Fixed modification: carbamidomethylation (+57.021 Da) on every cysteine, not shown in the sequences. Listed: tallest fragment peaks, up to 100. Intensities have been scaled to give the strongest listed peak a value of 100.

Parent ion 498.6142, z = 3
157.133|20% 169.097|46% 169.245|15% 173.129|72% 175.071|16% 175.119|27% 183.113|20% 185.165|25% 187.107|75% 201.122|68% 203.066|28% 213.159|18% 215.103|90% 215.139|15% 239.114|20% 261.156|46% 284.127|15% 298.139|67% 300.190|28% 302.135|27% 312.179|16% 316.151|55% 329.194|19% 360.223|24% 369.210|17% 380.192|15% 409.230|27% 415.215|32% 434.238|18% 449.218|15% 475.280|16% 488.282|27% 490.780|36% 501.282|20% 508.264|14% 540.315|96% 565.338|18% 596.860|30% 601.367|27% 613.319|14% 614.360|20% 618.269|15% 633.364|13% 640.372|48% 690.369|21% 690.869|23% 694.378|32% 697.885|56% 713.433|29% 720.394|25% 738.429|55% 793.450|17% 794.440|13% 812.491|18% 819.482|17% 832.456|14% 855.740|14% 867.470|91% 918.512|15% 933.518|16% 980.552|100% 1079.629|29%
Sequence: VDSLVIEHIQVNK
Match probability: 0.99
Modifications: none
Elemental formula: C66H112N18O21
Error: -2.8 ppm
Explained intensity: 68%
Observed mass: 1492.821 Da
Stretches of unproven order: N12-K13
Ions assigned:
173.129 → int. SL-CO
175.071 → int. DS-CO
183.113 → int. SL-H2O
185.165 → int. LV-CO
187.107 → a2
201.122 → int. SL
203.066 → int. DS
213.159 → int. LV
215.103 → b2
261.156 → y2
284.127 → b3-H2O
298.139 → int. DSL-H2O
300.190 → int. SLV
302.135 → b3
316.151 → int. DSL
360.223 → y3
380.192 → int. IEH
415.215 → b4
434.238 → y7^2+
488.282 → y4
490.780 → y8^2+
540.315 → y9^2+
596.860 → y10^2+
601.367 → y5
640.372 → y11^2+
697.885 → y12^2+
738.429 → y6
867.470 → y7
980.552 → y8
1079.629 → y9

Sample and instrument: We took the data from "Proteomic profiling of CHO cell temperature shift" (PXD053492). Sample organism: Cricetulus griseus. Experimental condition: strain: CHO-K1 (monoclonal antibody producing); material: cells; medium: SFM-II; treatment: 37 °C (no shift). Proteins were cut into peptides with trypsin. Spectra from Orbitrap Eclipse, fragmentation method HCD.